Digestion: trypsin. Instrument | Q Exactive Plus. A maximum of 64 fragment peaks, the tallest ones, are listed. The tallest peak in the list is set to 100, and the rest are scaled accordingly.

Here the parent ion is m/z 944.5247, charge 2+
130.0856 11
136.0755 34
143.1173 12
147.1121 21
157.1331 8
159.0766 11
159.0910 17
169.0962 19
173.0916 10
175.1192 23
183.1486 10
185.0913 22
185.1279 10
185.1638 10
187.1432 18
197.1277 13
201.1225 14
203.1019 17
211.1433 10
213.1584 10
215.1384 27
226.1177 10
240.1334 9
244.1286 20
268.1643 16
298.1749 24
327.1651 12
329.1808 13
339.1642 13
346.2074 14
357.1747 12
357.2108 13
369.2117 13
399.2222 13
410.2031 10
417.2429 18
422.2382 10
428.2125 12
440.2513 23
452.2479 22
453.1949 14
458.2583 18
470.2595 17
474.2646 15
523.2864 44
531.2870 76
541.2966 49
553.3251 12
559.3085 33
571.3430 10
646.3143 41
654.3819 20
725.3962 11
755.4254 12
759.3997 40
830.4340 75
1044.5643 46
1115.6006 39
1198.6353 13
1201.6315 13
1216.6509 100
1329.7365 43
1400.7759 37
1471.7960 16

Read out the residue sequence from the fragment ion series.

A neutral mass of 1887.035 Da follows from the precursor at m/z 944.5247 with charge 2+.

From a start of water plus a proton (19.018), the y ions read from the C-terminal end:
y1 147.1121: +128.0943 = K
y3 346.2074: +199.0953 = tentatively A + Q, order unknown
y4 417.2429: +71.0355 = A
y5 474.2646: +57.0217 = G
y6 531.2870: +57.0224 = G
y7 646.3143: +115.0273 = D
y8 759.3997: +113.0854 = L/I
y9 830.4340: +71.0343 = A
y11 1044.5643: +214.1303 = tentatively L/I + T, order unknown
y12 1115.6006: +71.0363 = A
y13 1216.6509: +101.0503 = T
y14 1329.7365: +113.0856 = L/I
y15 1400.7759: +71.0394 = A
Last y ion to whole peptide (MH+): 487.27 = residues left unassigned

b ions, from the N-terminus, starting at a proton (1.007):
b2 203.1019: +202.0946 = tentatively A + M, or T + T, order unknown
b? 559.3085: +356.2066 = residues left unassigned
b? 1471.7960: +912.4875 = residues left unassigned

From b 203.1019, y 1400.7759 and the neutral mass: 285.17 = residues left unassigned

Combined: <202.0946><285.17>ALTA<214.1303>ALDGGA<199.0953>K. These steps give only the mass of each gap. Each L may be isoleucine.

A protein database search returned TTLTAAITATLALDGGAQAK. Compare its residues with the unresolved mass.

The gap of 202.0946 is TT, calculated 202.095.
The gap of 285.17 is LTA, calculated 285.169.
The gap of 214.1303 is TL, calculated 214.132.
The gap of 199.0953 is QA, calculated 199.096.
Calculated mass 1887.031 Da; observed 1887.035 Da.

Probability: 99%
Fragment assignments: 130.09 y1-NH3; 147.11 y1; 157.13 int(AI-CO); 173.09 int(TA); 185.09 b2-H2O; 185.13 int(AI); 187.14 int(TL-CO); 197.13 int(TL-H2O); 201.12 y2-NH3; 203.10 b2; 215.14 int(TL); 226.12 int(TAA-H2O); 244.13 int(TAA); 298.17 b3-H2O; 329.18 y3-NH3; 346.21 y3; 357.17 int(ALDG); 357.21 int(LTAA); 399.22 b4-H2O; 417.24 y4; 470.26 b5-H2O; 474.26 y5; 531.29 y6; 541.30 b6-H2O; 559.31 b6; 646.31 y7; 654.38 b7-H2O; 755.43 b8-H2O; 759.40 y8; 830.43 y9; 1044.56 y11; 1115.60 y12; 1198.64 y13-H2O; 1216.65 y13; 1329.74 y14; 1400.78 y15; 1471.80 b16